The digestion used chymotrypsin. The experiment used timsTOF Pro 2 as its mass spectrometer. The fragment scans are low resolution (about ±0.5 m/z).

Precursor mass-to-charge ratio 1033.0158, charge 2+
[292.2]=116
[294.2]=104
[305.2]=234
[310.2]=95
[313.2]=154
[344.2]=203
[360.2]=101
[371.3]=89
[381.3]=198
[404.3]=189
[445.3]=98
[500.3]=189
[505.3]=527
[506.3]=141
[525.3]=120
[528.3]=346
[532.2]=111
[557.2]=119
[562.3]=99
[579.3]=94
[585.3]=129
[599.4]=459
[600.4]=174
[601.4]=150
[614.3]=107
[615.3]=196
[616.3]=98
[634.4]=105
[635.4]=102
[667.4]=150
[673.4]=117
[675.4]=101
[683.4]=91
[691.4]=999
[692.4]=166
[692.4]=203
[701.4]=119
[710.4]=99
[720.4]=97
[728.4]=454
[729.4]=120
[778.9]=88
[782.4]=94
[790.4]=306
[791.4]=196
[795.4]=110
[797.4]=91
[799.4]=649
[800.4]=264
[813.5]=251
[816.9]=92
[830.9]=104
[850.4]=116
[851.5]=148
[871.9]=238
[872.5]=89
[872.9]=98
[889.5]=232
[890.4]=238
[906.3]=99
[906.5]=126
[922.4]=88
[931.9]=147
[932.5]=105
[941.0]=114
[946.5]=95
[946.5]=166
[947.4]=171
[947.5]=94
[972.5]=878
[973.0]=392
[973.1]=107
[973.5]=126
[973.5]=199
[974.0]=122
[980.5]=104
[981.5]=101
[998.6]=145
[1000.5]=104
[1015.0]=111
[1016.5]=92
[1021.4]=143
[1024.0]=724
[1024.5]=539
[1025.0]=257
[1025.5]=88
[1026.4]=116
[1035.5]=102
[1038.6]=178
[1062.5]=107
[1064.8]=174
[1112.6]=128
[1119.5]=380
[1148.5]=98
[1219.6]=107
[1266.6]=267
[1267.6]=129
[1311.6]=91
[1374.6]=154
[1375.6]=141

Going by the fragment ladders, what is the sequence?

The precursor sits at m/z 1033.0158 with charge 2+, so the neutral mass is 2064.017 Da.

y ladder (C-terminus first), start = water + proton (19.018):
y 305.2: +286.2 = a gap (residues unknown)
y 404.3: +99.1 = V
y 505.3: +101.0 = T
y 634.4: +129.1 = E
y 691.4: +57.0 = G
y 790.4: +99.0 = V
y 889.5: +99.1 = V
y 1119.5: +230.0 = a gap, perhaps D + D, or E + T, or M + V
y 1266.6: +147.1 = F
From the last y ion to the intact peptide (MH+): 798.4 = a gap (residues unknown)

Here is the b series, read from the N-terminus and starting from a proton (1.007):
b 528.3: +527.3 = a gap (residues unknown)
b 599.4: +71.1 = A
b 728.4: +129.0 = E
b 799.4: +71.0 = A
b 946.5: +147.1 = F
b 1374.6: +428.1 = a gap (residues unknown)

So far the sequence reads [527.3 Da]AEAF[230.0 Da]VVGETV[286.2 Da], with masses in place of the unread parts.

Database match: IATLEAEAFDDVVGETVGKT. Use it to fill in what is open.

527.3 Da is IATLE, whose residues add up to 527.296.
230.0 Da is DD, whose residues add up to 230.054.
286.2 Da is GKT, whose residues add up to 286.164.
Peptide mass: 2064.026 Da (calculated).

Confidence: 0.99
Interpreted peaks:
m/z 305.2: y3+
m/z 371.3: a4+
m/z 381.3: b4-H2O+
m/z 404.3: y4+
m/z 500.3: a5+
m/z 505.3: y5+
m/z 506.3: y5+ iso1
m/z 528.3: b5+
m/z 599.4: b6+
m/z 600.4: b6+ iso1
m/z 634.4: y6+
m/z 673.4: y7-H2O+
m/z 691.4: y7+
m/z 692.4: y7+ iso1
m/z 710.4: b7-H2O+
m/z 728.4: b7+
m/z 729.4: b7+ iso1
m/z 790.4: y8+
m/z 791.4: y8+ iso1
m/z 799.4: b8+
m/z 800.4: b8+ iso1
m/z 872.5: y9-NH3+
m/z 889.5: y9+
m/z 890.4: y17++
m/z 941.0: y18++
m/z 946.5: b9+
m/z 1024.0: parent-H2O++
m/z 1119.5: y11+
m/z 1266.6: y12+
m/z 1267.6: y12+ iso1
m/z 1374.6: b13+
m/z 1375.6: b13+ iso1